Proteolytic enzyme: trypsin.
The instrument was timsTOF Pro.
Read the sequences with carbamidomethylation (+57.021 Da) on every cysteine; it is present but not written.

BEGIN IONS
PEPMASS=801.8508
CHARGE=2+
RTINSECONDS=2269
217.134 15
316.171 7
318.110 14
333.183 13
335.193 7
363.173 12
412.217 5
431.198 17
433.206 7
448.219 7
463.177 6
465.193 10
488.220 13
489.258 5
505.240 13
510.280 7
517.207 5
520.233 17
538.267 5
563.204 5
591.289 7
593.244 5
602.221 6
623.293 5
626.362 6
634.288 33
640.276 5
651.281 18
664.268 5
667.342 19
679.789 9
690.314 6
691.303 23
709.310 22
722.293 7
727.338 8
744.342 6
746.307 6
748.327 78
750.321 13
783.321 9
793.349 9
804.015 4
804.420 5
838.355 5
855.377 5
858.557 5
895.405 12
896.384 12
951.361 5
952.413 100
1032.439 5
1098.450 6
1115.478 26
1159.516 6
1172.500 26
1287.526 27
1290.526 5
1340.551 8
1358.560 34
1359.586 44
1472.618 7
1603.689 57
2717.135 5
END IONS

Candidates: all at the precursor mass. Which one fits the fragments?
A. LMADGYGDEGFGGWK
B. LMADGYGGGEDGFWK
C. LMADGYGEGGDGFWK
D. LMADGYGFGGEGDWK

Option D: LMADGYGFGGEGDWK. Matched b and y ions stand at 11 for A, 11 for B, 11 for C and 18 for D.

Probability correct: 0.99
Fragment ions: 952.413: y9 | 748.327: y7 | 1358.560: y13 | 634.288: y5 | 1287.526: y12 | 1172.500: y11 | 1115.478: y10 | 691.303: y6 | 651.281: b6 | 431.198: b4 | 217.134: a2 | 318.110: int MAD | 505.240: y4 | 488.220: b5 | 895.405: y8 | 679.789: y13^2 | 793.349: precursor-NH3^2 | 1340.551: y13-H2O | 448.219: y3 | 316.171: b3 | 1098.450: b11 | 855.377: b8